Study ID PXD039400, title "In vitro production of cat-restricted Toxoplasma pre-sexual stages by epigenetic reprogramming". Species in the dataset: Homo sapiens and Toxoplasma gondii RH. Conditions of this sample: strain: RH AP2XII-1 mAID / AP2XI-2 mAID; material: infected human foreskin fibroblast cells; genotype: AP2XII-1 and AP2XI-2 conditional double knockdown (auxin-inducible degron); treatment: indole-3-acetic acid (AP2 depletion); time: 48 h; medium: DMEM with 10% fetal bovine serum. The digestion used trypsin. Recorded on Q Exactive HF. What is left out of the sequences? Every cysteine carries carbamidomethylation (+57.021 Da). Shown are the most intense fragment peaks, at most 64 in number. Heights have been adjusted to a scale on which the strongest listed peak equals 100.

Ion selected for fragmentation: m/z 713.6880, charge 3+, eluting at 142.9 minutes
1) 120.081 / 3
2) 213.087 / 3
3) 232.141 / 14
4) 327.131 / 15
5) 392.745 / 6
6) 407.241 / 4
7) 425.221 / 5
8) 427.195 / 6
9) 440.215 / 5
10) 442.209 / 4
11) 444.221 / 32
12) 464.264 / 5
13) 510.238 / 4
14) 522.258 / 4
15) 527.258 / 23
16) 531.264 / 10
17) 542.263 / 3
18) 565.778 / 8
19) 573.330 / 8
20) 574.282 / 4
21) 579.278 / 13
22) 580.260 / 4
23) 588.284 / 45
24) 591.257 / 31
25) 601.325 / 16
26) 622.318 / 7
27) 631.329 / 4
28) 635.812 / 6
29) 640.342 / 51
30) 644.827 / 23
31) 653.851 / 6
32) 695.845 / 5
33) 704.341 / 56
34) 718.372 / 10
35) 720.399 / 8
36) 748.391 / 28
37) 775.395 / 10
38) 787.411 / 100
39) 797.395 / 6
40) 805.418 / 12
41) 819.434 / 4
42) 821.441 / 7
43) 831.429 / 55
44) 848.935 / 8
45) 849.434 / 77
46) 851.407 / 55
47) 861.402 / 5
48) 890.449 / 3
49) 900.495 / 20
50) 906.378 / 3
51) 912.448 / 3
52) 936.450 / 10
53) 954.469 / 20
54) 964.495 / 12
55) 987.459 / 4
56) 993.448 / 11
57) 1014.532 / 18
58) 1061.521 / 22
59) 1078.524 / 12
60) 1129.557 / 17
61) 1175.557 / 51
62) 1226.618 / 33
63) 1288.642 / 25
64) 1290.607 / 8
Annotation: {"y2+ +GR": 232.141, "y4+ +PD": 444.221, "y5+ +M(ox)": 591.257, "y6+ +I": 704.341, "y7+ +F": 851.407, "y8+ +L": 964.495, "y9+ +N": 1078.524, "y11+ +PD": 1290.607, "b4+": 407.241, "b5+ +G": 464.264, "b6+ +H": 601.325, "b7+ +F": 748.391, "b8+ +T": 849.434, "b8++": 425.221, "b10+ +PD": 1061.521, "b10++": 531.264, "b11+ +N": 1175.557, "b11++": 588.284, "b12+ +L": 1288.642, "b12++": 644.827, "b13++ +F": 718.372, "b17++": 954.469, "y4-NH3+": 427.195, "y5-CH4SO+": 527.258, "y6-CH4SO+": 640.342, "y7-CH4SO+": 787.411, "y8-CH4SO+": 900.495, "y11-CH4SO+": 1226.618, "b8-H2O+": 831.429, "b10-H2O++": 522.258, "b11-H2O++": 579.278, "b12-H2O++": 635.812, "a6+": 573.330, "a7+": 720.399, "a8+": 821.441, "internal PD": 213.087, "internal PDN": 327.131, "internal PDNL": 440.215, "F immonium": 120.081}
Best match: GLVHGHFTPDNLFIM(ox)PDGR
Confidence: confident, 99%
Monoisotopic mass: 2138.0367 Da; Error: +2.5 ppm; Intensity explained: 84%; Bonds covered: 12 of 18; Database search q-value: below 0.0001; Order taken from the database: G1-H4, P9-D10, P16-D17, G18-R19